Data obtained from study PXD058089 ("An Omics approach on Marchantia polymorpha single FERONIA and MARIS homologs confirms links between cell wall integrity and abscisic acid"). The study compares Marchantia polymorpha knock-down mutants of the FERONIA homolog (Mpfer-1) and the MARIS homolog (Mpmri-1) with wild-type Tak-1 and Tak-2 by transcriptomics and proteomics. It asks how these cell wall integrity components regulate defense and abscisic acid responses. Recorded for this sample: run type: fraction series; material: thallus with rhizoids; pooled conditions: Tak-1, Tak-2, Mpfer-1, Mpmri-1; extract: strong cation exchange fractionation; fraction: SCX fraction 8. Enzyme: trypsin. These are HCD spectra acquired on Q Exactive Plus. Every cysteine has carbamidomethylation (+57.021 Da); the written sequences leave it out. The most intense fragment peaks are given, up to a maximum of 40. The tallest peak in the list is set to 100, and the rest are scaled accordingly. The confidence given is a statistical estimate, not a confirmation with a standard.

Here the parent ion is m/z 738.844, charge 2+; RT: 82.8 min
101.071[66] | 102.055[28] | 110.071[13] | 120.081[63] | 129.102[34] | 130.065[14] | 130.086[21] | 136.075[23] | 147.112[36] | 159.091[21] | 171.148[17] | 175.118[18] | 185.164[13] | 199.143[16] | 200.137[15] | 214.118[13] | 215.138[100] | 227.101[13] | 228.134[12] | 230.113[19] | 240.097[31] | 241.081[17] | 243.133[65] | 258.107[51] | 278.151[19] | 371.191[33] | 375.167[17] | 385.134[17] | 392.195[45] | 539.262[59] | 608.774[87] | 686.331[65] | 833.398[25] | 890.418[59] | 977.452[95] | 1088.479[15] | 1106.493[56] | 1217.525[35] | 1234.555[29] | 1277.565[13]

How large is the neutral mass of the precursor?
1475.673 Da, the result of (m/z minus 1.00728) times 2.

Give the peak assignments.
147.112 [y1] | 278.151 [y2] | 392.195 [y3] | 539.262 [y4] | 686.331 [y5] | 833.398 [y6] | 890.418 [y7] | 977.452 [y8] | 1106.493 [y9] | 1234.555 [y10] | 243.133 [b2] | 371.191 [b3] | 129.102 [y1-H2O] | 130.086 [y1-NH3] | 375.167 [y3-NH3] | 1088.479 [y9-H2O] | 1217.525 [y10-NH3] | 608.774 [y10-H2O²⁺] | 215.138 [a2] | 230.113 [EQ-CO internal] | 240.097 [EQ-H2O internal] | 258.107 [EQ internal] | 101.071 [imm Q] | 102.055 [imm E] | 120.081 [imm F]

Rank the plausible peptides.
LEQESGFFFNMK, probability 99%

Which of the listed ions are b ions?
b2 and b3.

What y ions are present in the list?
y1, y2, y3, y4, y5, y6, y7, y8, y9 and y10.

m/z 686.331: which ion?
Peak m/z 686.331 -> y5: the last 5 residues (FFNMK), charge 1+.

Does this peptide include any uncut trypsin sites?
No, none.